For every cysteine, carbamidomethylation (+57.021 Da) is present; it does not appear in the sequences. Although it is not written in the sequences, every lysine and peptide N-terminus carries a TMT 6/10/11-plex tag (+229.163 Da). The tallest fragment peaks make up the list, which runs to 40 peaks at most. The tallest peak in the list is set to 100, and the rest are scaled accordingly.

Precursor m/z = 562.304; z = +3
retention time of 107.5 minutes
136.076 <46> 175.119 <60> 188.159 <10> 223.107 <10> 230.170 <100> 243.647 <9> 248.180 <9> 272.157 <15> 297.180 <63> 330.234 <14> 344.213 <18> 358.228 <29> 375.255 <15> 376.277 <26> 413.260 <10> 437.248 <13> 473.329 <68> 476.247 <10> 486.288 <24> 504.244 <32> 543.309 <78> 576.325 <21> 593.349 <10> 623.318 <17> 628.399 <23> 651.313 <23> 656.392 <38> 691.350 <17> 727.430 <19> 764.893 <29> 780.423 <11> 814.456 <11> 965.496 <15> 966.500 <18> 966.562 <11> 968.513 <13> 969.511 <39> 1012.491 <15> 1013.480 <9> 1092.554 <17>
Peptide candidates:
1. QQGLASYDYVRR (0.99)
Chemical formula: C71[13C]4H118N21[15N]O22; Intensity explained: 59%; Backbone bonds with an ion: 8 of 11; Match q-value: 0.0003; Protein: Plectin (PLEC, Q15149); Location: 3771-3782; Neutral mass: 1683.890 Da
Interpreted peaks: 230.17 [whole tag] | 543.31 [b3+] | 297.18 [y4++] | 175.12 [y1+] | 136.08 [Y immonium] | 656.39 [b4+] | 358.23 [b1+] | 486.29 [b2+] | 628.40 [a4+] | 576.33 [y4-NH3+] | 727.43 [b5+] | 691.35 [y5-NH3+] | 1092.55 [b8+] | 1012.49 [y8-NH3+] | 330.23 [a1+] | 814.46 [b6+] | 413.26 [y3-NH3+] | 593.35 [y4+]

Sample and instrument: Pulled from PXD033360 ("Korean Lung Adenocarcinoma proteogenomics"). The sample material stems from Homo sapiens. Digested with trypsin. Tandem mass spectra were obtained on Q Exactive by means of HCD fragmentation.